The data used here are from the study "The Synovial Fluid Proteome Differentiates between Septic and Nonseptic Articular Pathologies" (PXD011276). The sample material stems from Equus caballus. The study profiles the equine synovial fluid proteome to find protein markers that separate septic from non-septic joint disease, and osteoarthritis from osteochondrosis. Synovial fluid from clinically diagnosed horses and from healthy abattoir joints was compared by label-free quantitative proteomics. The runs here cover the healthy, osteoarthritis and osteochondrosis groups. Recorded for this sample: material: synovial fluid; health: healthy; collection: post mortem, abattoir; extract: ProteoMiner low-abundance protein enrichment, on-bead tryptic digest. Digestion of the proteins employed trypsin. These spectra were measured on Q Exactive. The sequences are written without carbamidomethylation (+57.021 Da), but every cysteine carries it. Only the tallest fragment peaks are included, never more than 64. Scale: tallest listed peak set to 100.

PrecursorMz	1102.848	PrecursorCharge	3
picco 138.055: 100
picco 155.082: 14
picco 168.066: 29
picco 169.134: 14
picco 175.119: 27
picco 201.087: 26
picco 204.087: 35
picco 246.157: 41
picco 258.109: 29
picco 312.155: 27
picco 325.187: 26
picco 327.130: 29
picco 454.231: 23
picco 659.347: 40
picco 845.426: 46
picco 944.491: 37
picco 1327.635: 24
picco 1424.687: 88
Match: ESLEPVQEAGGQAEAEGEAPGPGGDVWGQVEAR
Posterior probability: 0.60
Peak assignments: internal PG 155.082; y1 175.119; internal EA 201.087; y2 246.157; internal QE 258.109; b3-H2O 312.155; internal PVQ 325.187; internal PGGD 327.130; internal EPVQ 454.231; y6 659.347; y7 845.426; y8 944.491; y13 1327.635; y14 1424.687